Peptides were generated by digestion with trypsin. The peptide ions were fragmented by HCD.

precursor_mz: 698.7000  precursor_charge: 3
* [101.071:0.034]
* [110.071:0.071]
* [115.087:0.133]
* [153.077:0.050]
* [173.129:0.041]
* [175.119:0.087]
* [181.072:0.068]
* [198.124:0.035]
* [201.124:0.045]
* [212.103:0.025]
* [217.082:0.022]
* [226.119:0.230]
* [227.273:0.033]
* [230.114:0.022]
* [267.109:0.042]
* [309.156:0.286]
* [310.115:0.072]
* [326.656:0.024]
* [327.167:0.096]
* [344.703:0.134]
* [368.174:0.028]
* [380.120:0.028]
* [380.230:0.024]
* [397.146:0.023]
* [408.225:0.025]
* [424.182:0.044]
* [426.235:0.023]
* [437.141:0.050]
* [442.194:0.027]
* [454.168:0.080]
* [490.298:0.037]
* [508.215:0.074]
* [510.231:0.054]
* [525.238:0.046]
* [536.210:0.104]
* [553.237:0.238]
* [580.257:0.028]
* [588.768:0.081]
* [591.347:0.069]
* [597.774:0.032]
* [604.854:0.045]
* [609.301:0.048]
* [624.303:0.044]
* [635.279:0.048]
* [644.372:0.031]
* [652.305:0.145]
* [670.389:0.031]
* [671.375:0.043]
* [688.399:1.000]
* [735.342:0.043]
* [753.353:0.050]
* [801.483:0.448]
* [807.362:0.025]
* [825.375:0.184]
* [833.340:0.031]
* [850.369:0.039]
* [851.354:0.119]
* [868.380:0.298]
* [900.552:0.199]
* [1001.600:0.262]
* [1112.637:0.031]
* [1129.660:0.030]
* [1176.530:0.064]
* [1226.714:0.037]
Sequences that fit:
#1 (carb)-HESGVVTDPQTVLPTTTLR | high
Elemental formula: C89H148N26O32
Matched intensity: 80%
Precursor neutral mass: 2093.078 Da
Stretches of unproven order: T16-L18
What each peak is: Q immonium 101.071; H immonium 110.071; a1 153.077; VT-CO internal 173.129; y1 175.119; b1 181.072; PQ-CO internal 198.124; VT internal 201.124; QT-H2O internal 212.103; ES internal 217.082; PQ internal 226.119; QT internal 230.114; PQT-H2O internal 309.156; b2 310.115; b6^2 326.656; PQT internal 327.167; y6^2 344.703; b7-H2O^2 368.174; b3 397.146; PQTV internal 426.235; TDPQ internal 442.194; b4 454.168; y4 490.298; b5 553.237; b11-H2O^2 588.768; y5 591.347; b11^2 597.774; y11-H2O^2 604.854; b6 652.305; y6-H2O 670.389; y12^2 671.375; y6 688.399; b7-H2O 735.342; b7 753.353; y7 801.483; b8-H2O 850.369; b8 868.380; y8 900.552; y9 1001.600; y10-NH3 1112.637; y10 1129.660; b11-H2O 1176.530; y11 1226.714